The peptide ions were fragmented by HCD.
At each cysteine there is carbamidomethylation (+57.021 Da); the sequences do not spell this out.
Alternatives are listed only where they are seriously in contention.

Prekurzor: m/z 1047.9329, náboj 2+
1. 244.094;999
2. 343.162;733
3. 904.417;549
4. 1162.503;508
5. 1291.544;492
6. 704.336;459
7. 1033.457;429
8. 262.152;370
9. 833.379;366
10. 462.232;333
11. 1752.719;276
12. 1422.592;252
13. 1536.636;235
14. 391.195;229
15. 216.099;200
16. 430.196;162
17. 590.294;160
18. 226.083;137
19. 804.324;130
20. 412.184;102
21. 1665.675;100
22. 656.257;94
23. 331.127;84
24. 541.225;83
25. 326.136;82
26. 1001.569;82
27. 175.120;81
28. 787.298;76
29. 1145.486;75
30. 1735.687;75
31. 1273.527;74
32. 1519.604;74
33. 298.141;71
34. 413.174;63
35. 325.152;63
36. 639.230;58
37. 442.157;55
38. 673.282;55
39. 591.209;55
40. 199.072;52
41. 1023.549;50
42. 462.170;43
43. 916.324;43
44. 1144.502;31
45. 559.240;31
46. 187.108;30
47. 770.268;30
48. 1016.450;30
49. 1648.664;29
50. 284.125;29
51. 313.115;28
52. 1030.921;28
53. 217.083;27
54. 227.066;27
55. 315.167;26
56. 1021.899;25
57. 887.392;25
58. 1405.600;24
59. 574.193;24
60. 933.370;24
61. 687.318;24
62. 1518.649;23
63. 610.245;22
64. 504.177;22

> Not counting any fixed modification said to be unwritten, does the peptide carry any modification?
The answer is no.

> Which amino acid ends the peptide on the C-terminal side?
R, that is, arginine.

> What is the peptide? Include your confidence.
NEVSENMEEEAENQAESR 0.99

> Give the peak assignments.
244.094 b2, 343.162 b3, 904.417 y8, 1162.503 y10, 1291.544 y11, 704.336 y6, 1033.457 y9, 262.152 y2, 833.379 y7, 462.232 y4, 1752.719 y15, 1422.592 y12, 1536.636 y13, 391.195 y3, 216.099 a2, 430.196 b4, 590.294 y5, 226.083 b2-H2O, 804.324 b7, 412.184 b4-H2O, 1665.675 y14, 656.257 b6-NH3, 331.127 SEN internal, 541.225 b5-H2O, 326.136 b3-NH3, 175.120 y1, 787.298 b7-NH3, 1145.486 y10-NH3, 1735.687 y15-NH3, 1273.527 y11-H2O, 1519.604 y13-NH3, 325.152 b3-H2O, 673.282 b6, 199.072 SE-H2O internal, 462.170 SENM internal, 1144.502 y10-H2O, 559.240 b5, 187.108 VS internal, 313.115 SEN-H2O internal, 217.083 SE internal, 227.066 b2-NH3, 315.167 a3, 887.392 y8-NH3, 933.370 b8, 504.177 ENME internal

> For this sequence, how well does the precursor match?
We calculate m/z 1047.9295, so the error is +3.3 ppm.